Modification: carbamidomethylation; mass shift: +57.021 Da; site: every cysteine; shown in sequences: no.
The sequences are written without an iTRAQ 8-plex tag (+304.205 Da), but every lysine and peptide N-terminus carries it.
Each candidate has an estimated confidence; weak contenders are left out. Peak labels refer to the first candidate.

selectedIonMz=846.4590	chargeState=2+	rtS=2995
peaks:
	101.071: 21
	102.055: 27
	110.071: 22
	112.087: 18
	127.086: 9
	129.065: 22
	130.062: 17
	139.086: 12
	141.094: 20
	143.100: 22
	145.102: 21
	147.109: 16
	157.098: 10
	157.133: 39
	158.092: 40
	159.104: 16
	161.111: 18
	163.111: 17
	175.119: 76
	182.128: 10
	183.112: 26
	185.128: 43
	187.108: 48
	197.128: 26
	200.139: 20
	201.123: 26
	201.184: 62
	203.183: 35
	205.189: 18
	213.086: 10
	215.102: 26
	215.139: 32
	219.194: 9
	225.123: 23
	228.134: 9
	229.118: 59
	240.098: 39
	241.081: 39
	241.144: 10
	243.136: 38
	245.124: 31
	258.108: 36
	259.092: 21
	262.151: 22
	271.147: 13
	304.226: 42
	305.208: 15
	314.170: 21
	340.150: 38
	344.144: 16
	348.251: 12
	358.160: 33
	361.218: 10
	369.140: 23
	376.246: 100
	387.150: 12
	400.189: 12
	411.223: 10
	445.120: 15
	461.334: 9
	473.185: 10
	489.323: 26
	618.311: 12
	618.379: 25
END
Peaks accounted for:
m/z 175.119: y1 +R
m/z 262.151: y2 +S
m/z 361.218: y3 +V
m/z 618.311: y5 +EQ
m/z 376.246: b1 +A
m/z 489.323: b2 +L
m/z 618.379: b3 +E
m/z 158.092: y1-NH3
m/z 245.124: y2-NH3
m/z 348.251: a1
m/z 461.334: a2
m/z 340.150: int EID-H2O
m/z 344.144: int DVE
m/z 358.160: int EID
m/z 369.140: int EEQ-H2O
m/z 387.150: int EEQ
m/z 473.185: int DVEE
m/z 101.071: Q immonium
m/z 102.055: E immonium
m/z 112.087: R-NH3 immonium
m/z 305.208: cleaved tag
Best candidate: ALEIDVEEQVSR [very strong]
Modifications: only the fixed ones; Molecular formula: C65[13C]7H122N19[15N]O26; Intensity explained: 36%; Backbone bonds with an ion: 7 of 11; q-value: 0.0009; Protein: A-kinase anchoring protein 9 (Akap9, A0A0G2K548); Residues: 1990-2001; Observed mass: 1690.903 Da

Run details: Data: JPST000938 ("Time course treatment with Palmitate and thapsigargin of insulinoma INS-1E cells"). The sample was taken from Rattus rattus. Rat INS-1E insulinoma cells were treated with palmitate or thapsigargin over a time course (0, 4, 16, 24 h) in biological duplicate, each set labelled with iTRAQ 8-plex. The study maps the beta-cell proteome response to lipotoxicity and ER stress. Sample details: material: INS-1E insulinoma cells; strain: INS-1E. Digestion enzyme: trypsin. Run on LTQ Orbitrap Velos, fragmented with HCD.